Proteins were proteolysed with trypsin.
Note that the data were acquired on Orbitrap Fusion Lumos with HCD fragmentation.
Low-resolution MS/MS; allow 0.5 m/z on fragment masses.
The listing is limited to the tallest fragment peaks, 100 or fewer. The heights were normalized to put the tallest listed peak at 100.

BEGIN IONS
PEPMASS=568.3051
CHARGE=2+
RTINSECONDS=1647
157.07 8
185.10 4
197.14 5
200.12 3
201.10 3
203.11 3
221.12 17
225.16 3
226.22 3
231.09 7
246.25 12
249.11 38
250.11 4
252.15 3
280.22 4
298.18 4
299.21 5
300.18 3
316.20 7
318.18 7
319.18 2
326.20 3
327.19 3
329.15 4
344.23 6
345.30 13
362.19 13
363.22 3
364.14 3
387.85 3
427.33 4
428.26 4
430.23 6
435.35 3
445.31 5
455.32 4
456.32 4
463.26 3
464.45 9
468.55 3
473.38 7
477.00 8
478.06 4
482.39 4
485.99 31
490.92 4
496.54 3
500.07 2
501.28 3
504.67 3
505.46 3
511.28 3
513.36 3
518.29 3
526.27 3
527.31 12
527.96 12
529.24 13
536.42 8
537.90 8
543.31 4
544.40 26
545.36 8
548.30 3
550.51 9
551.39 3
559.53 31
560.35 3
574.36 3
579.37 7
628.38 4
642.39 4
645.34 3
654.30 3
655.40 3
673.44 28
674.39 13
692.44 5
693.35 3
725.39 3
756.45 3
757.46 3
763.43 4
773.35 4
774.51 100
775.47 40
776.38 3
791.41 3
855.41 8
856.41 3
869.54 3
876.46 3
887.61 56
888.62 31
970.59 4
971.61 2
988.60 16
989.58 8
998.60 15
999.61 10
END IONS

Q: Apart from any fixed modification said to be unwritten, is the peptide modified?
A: Yes. What should be reported: oxidation on M1.

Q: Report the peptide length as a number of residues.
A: It contains 10 residues.

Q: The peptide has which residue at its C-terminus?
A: Lysine, symbol K.

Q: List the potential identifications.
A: M(ox)TLTEAQVVK
Confidence in the match: 99%

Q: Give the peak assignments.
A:
ion	m/z
y2	246.25
y3	345.30
y4	473.38
y5	544.40
y6	673.44
y7	774.51
y8	887.61
y9	988.60
b2	249.11
b3	362.19
b4	463.26
b7	791.41
y4-H2O	455.32
y4-NH3	456.32
y5-NH3	527.31
y6-H2O	655.40
y7-H2O	756.45
y8-H2O	869.54
y9-H2O	970.59
y9-H2O^2	485.99
b2-H2O	231.09
b3-H2O	344.23
b4-H2O	445.31
b5-H2O	574.36
b6-H2O	645.34
b7-H2O	773.35
a2	221.12
precursor-H2O^2	559.53
b3 M+1	363.22
y5 M+1	545.36
y6 M+1	674.39
y7 M+1	775.47
y8 M+1	888.62

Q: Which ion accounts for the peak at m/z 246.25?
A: At m/z 246.25: y2, corresponding to the last 2 residues (VK), charge 1+.

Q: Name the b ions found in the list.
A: b2, b3, b4 and b7.

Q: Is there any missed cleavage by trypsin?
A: None present.

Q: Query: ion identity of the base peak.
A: The signal at m/z 774.51 is annotated y7: the last 7 residues (TEAQVVK), charge 1+.